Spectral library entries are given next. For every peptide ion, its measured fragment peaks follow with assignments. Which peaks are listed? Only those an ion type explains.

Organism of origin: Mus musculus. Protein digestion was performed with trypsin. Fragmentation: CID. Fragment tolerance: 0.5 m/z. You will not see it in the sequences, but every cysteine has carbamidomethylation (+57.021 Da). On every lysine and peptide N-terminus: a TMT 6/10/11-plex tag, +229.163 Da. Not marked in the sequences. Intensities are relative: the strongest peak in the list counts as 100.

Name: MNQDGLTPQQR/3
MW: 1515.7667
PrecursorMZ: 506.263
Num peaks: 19
264.64 15 y4²⁺
315.28 19 y5²⁺
435.60 7 b6-H2O²⁺
444.74 30 b6²⁺
486.25 29 b7-H2O²⁺
495.25 74 b7²⁺
500.22 100 precursor-H2O³⁺
528.10 44 y4
529.06 8 y4+i
629.12 26 y5
630.15 5 y5+i
742.24 1 y6
775.14 9 b5
776.20 1 b5+i
888.14 6 b6
889.30 1 b6+i
971.29 3 b7-H2O
989.32 3 b7
990.41 1 b7+i
Probability correct: 0.99

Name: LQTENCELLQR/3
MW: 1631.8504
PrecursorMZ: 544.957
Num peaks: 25
175.10 14 y1
303.17 45 y2
399.21 11 b5-H2O²⁺ or y3-NH3
408.11 15 b5²⁺
409.53 18 y6²⁺
416.35 95 y3
466.69 64 y7²⁺
471.20 18 b2
479.35 10 b6-H2O²⁺
488.14 67 b6²⁺
529.18 54 y4
531.18 11 y8²⁺
538.79 73 precursor-H2O³⁺
552.70 28 b7²⁺
609.32 100 b8²⁺
658.15 41 y5
665.79 97 b9²⁺
701.23 48 b4
702.22 7 b4+i
730.14 33 b10²⁺
815.18 12 b5
818.23 14 y6
932.14 22 y7
933.24 7 y7+i
1104.22 7 b7
Probability correct: 0.99